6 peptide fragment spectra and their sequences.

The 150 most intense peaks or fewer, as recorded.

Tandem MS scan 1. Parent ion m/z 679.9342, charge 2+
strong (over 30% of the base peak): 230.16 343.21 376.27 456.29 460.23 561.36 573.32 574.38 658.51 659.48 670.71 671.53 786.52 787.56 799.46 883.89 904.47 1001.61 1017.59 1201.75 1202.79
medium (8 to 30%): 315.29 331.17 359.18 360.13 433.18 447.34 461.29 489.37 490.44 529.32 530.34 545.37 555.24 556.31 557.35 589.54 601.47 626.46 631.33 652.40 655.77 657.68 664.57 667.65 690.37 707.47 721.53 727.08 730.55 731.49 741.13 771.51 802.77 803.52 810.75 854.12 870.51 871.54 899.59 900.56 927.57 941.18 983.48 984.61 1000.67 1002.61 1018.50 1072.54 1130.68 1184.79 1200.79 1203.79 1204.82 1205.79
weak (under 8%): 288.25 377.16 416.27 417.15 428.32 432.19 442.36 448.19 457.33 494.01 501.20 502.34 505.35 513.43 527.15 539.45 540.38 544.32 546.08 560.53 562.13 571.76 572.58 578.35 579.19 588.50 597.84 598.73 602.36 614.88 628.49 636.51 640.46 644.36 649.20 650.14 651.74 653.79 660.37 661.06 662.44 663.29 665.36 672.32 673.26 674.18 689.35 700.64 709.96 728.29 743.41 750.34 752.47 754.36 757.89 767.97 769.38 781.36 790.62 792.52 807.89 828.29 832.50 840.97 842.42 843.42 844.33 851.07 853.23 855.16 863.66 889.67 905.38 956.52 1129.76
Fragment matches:
m/z 331.17: a1
m/z 359.18: b1
m/z 376.27: y1
m/z 377.16: y1 13C
m/z 432.19: a2
m/z 460.23: b2
m/z 461.29: b2 13C
m/z 489.37: y2
m/z 490.44: y2 13C
m/z 545.37: a3
m/z 555.24: b3-H2O
m/z 573.32: b3
m/z 574.38: b3 13C
m/z 588.50: y3
m/z 652.40: b4-H2O
m/z 670.71: p-H2O^2+
m/z 771.51: b5
m/z 786.52: y5
m/z 870.51: b6
m/z 899.59: y6
m/z 1000.67: y7
Rank 1: (+229.16)-ETLPTVLK(+229.16) 99%
Elemental formula: C57[13C]8H113N11[15N]2O17; Calculated mass: 1357.8586 Da; Bonds covered: 6 of 7; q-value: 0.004

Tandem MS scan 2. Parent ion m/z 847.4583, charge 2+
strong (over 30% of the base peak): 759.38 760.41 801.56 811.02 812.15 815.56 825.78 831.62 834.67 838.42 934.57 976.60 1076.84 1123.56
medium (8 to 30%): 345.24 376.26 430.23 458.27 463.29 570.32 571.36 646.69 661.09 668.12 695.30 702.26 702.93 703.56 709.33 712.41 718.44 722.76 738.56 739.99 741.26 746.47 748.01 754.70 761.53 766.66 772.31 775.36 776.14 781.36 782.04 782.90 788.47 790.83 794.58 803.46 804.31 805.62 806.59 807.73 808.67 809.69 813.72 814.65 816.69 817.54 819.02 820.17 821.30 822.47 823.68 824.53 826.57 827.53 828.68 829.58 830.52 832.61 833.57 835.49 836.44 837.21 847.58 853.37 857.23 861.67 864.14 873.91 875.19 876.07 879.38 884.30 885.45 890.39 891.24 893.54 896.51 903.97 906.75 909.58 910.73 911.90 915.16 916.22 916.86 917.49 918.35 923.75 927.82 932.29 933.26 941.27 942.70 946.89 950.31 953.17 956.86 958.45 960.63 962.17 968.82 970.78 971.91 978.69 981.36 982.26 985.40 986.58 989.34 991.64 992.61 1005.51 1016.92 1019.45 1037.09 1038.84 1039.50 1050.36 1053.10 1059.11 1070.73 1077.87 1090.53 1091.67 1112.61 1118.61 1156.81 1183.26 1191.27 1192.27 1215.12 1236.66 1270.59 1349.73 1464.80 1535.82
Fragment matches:
m/z 345.24: b1
m/z 430.23: a2
m/z 458.27: b2 or y4
m/z 571.36: b3
m/z 718.44: b4
m/z 760.41: y7
m/z 761.53: y7 13C
m/z 801.56: b5-H2O
m/z 838.42: p-H2O^2+
m/z 934.57: b6
m/z 976.60: y9
m/z 1005.51: b7
m/z 1123.56: y10
m/z 1236.66: y11 or b9
m/z 1349.73: y12
Rank 1: (+229.16)-DLLFTDAAC(+57.02)GLLR 99%
Elemental formula: C72[13C]4H125N18[15N]O22S; Calculated mass: 1692.9072 Da; Bonds covered: 5 of 12; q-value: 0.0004

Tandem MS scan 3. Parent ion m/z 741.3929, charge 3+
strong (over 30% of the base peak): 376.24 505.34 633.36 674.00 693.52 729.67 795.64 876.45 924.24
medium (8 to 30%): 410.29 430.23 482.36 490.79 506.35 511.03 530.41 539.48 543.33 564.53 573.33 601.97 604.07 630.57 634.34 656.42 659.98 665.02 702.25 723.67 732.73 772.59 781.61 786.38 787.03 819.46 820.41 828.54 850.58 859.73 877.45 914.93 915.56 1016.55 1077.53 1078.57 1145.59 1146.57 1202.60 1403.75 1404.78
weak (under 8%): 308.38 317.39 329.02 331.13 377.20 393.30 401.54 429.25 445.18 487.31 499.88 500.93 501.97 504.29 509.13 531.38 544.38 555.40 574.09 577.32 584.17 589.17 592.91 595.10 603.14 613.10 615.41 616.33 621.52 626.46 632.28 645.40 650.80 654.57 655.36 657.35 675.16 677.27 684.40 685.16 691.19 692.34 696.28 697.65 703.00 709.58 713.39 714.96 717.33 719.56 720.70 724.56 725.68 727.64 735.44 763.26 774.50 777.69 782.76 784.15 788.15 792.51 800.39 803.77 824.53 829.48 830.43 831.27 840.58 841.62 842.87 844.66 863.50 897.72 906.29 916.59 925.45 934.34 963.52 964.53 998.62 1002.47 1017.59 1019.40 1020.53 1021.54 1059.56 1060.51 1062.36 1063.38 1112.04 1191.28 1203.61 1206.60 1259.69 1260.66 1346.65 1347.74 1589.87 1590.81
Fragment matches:
m/z 331.13: b1
m/z 376.24: y1
m/z 377.20: y1 13C
m/z 410.29: y4^2+
m/z 430.23: b2
m/z 482.36: y6^2+
m/z 487.31: y2-H2O
m/z 505.34: y2
m/z 506.35: y2 13C
m/z 511.03: y7^2+
m/z 530.41: y8-H2O^2+
m/z 539.48: y8^2+
m/z 543.33: b3
m/z 544.38: b3 13C
m/z 564.53: b9-H2O^2+
m/z 573.33: b9^2+
m/z 601.97: b10^2+
m/z 604.07: y9^2+
m/z 630.57: b11^2+
m/z 633.36: y3
m/z 634.34: y3 13C
m/z 656.42: b4
m/z 657.35: b4 13C
m/z 665.02: b12-H2O^2+
m/z 674.00: b12^2+
m/z 693.52: b13-H2O^2+
m/z 702.25: b13^2+
m/z 713.39: b5
m/z 786.38: b14-H2O^2+
m/z 795.64: b14^2+
m/z 819.46: y4
m/z 820.41: y4 13C
m/z 828.54: b6
m/z 829.48: b6 13C
m/z 840.58: y14^2+
m/z 850.58: b15-H2O^2+
m/z 859.73: b15^2+
m/z 876.45: y5
m/z 877.45: y5 13C
m/z 914.93: b16-H2O^2+
m/z 915.56: b7
m/z 916.59: b7 13C
m/z 924.24: b16^2+
m/z 963.52: y6
m/z 964.53: y6 13C
m/z 1002.47: y7-H2O
m/z 1016.55: b8
m/z 1017.59: b8 13C
m/z 1020.53: y7
m/z 1021.54: y7 13C
m/z 1077.53: y8
m/z 1078.57: y8 13C
m/z 1145.59: b9
m/z 1146.57: b9 13C
m/z 1202.60: b10
m/z 1203.61: b10 13C
m/z 1206.60: y9
m/z 1259.69: b11
m/z 1260.66: b11 13C
m/z 1346.65: b12
m/z 1347.74: b12 13C
m/z 1403.75: b13
m/z 1404.78: b13 13C
m/z 1589.87: b14
m/z 1590.81: b14 13C
Rank 1: (+229.16)-TVLLGDSTEGGSGWQEK(+229.16) 99%
Elemental formula: C91[13C]8H158N22[15N]2O33; Calculated mass: 2221.1632 Da; Bonds covered: 16 of 16; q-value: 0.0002

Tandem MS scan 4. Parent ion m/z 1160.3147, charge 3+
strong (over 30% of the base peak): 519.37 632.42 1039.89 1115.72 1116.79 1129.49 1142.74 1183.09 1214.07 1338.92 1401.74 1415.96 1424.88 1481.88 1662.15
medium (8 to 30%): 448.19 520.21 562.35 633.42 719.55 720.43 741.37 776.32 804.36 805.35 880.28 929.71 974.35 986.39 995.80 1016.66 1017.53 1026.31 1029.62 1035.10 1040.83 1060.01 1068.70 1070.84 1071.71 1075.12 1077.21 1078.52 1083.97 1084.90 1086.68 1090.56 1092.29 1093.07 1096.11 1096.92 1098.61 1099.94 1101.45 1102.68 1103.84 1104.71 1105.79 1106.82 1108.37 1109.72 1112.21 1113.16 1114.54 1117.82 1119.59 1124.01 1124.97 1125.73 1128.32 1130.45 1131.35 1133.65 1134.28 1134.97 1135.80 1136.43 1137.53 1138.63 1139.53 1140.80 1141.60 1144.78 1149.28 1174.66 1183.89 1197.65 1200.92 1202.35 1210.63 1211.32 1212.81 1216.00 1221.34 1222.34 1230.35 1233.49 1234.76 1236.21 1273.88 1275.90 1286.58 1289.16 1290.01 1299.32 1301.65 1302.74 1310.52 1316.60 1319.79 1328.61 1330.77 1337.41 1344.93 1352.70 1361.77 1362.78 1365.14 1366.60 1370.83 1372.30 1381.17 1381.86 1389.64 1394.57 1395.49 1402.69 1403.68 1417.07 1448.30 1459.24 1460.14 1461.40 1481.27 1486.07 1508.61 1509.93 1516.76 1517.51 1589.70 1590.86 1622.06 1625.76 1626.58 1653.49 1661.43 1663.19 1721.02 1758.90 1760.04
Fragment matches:
m/z 448.19: b2
m/z 519.37: b3
m/z 520.21: b3 13C
m/z 562.35: y4
m/z 632.42: b4
m/z 633.42: b4 13C
m/z 719.55: b5
m/z 804.36: y6
m/z 805.35: y6 13C
m/z 880.28: y13^2+
m/z 929.71: y14^2+
m/z 986.39: y15^2+
m/z 1016.66: y8
m/z 1039.89: b15^2+
m/z 1115.72: y9
m/z 1116.79: y9 13C
m/z 1124.01: y17^2+
m/z 1183.09: b18^2+
m/z 1230.35: y19^2+
m/z 1361.77: b11
m/z 1362.78: b11 13C
m/z 1401.74: y12
m/z 1402.69: y12 13C
m/z 1622.06: b13
m/z 1721.02: b14
m/z 1758.90: y13
m/z 1760.04: y13 13C
Rank 1: (+229.16)-AFAISGPFNVQFLVK(+229.16)GNDVLVIEC(+57.02)NLR 99%
Elemental formula: C154[13C]8H258N38[15N]2O42S; Calculated mass: 3477.9212 Da; Bonds covered: 15 of 26; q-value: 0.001

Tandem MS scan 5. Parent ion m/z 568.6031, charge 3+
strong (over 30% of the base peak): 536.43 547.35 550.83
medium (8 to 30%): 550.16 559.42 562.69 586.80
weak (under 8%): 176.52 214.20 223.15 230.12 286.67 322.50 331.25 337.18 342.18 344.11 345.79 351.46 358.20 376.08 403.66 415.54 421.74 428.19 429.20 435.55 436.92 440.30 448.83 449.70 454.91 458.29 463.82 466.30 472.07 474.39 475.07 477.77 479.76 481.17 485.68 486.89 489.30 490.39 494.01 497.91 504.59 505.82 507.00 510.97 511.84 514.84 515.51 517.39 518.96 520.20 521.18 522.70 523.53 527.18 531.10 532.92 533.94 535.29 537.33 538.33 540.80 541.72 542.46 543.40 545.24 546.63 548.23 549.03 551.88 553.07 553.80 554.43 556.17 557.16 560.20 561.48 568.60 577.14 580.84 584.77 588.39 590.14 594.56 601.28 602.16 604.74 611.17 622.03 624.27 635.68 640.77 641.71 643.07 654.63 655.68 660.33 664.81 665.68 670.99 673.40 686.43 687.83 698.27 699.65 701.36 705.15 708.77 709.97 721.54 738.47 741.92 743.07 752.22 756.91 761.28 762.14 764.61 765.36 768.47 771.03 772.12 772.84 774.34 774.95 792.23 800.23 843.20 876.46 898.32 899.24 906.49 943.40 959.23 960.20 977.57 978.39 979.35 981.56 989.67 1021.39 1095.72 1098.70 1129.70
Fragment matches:
m/z 428.19: b2
m/z 429.20: b2 13C
m/z 449.70: y7^2+
m/z 547.35: a3
m/z 562.69: p-H2O^3+
m/z 601.28: y5
m/z 673.40: b9^2+
m/z 708.77: b10^2+
m/z 761.28: y6
m/z 762.14: y6 13C
m/z 765.36: b11^2+
m/z 898.32: y7
m/z 899.24: y7 13C
Rank 1: (+229.16)-TPM(+15.99)C(+57.02)AHC(+57.02)NQAIR 99%
Elemental formula: C65[13C]4H115N22[15N]O21S3; Calculated mass: 1702.7905 Da; Bonds covered: 7 of 11; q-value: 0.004

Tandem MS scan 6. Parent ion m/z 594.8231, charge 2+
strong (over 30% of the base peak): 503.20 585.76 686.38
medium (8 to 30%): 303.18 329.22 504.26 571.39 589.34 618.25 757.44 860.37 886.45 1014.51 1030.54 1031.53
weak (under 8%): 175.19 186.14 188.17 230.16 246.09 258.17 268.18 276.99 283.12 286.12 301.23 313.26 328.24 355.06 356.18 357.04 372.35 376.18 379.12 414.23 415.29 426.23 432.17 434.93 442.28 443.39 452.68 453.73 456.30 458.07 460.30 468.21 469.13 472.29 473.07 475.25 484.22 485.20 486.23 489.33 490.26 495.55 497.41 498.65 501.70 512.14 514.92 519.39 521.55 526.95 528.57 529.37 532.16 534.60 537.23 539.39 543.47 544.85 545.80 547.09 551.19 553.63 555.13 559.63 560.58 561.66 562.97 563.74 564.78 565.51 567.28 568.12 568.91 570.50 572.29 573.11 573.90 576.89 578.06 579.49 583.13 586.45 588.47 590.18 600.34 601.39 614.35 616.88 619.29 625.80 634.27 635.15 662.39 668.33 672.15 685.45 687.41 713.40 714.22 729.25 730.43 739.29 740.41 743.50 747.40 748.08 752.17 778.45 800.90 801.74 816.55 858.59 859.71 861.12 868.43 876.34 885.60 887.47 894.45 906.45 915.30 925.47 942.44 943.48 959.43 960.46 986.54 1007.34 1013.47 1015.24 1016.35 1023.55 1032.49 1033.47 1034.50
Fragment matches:
m/z 175.19: y1
m/z 301.23: a1
m/z 303.18: y2
m/z 329.22: b1
m/z 442.28: b2
m/z 443.39: b2 13C
m/z 503.20: y4
m/z 504.26: y4 13C
m/z 543.47: a3
m/z 571.39: b3
m/z 572.29: b3 13C
m/z 585.76: p-H2O^2+
m/z 618.25: y5
m/z 619.29: y5 13C
m/z 686.38: b4
m/z 687.41: b4 13C
m/z 747.40: y6
m/z 757.44: b5
m/z 860.37: y7
m/z 886.45: b6
m/z 887.47: b6 13C
m/z 1014.51: b7
Rank 1: (+229.16)-VLEDAEQR 99%
Elemental formula: C47[13C]4H86N13[15N]O18; Calculated mass: 1187.6349 Da; Bonds covered: 7 of 7; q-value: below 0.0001

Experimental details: The sample originates from Rattus norvegicus. Sample conditions: strain: Han Wistar (RjHan:WI); time: 12 weeks on diet; diet: CDAA and CSAA animals mixed in one TMT plex. Protease for the digest: trypsin. Instrument = Orbitrap Fusion Lumos; fragmentation = CID. MS2 resolution: low (0.5 m/z tolerance).